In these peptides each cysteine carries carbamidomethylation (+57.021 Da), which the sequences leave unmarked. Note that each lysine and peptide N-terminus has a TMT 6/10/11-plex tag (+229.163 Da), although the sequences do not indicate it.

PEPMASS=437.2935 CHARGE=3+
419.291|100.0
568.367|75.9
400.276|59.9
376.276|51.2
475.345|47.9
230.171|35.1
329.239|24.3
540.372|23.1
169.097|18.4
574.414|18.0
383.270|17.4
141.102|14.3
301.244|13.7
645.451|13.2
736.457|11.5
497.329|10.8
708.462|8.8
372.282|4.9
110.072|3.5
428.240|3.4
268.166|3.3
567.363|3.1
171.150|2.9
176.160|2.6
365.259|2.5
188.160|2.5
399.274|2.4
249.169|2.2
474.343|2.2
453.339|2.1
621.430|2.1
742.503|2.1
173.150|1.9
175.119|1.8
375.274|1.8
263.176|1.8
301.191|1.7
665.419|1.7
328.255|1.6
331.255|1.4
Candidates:
  VAPAPAVVK: secure, 99%
Mods: only the fixed ones | Formula: C56[13C]8H110N12[15N]2O14 | Matched intensity: 73% | Bond coverage: 8 of 8 | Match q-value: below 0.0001 | Protein: Large ribosomal subunit protein eL8 (Rpl7a, P12970) | Order not fixed by the main ion series: none
Interpreted peaks:
568.367: b4
400.276: b2
376.276: y1
475.345: y2
230.171: tag ion
329.239: b1
540.372: a4
169.097: internal AP
574.414: y3
141.102: internal AP-CO
301.244: a1
645.451: y4
736.457: b6
497.329: b3
708.462: a6
372.282: a2
268.166: internal PAV
742.503: y5
665.419: b5

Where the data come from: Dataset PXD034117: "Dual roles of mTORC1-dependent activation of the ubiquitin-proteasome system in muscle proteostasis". The specimen is from Mus musculus. Recorded for this sample: material: skeletal muscle. Enzymatic digestion was performed using trypsin. Measurements were performed with Q Exactive HF as the instrument.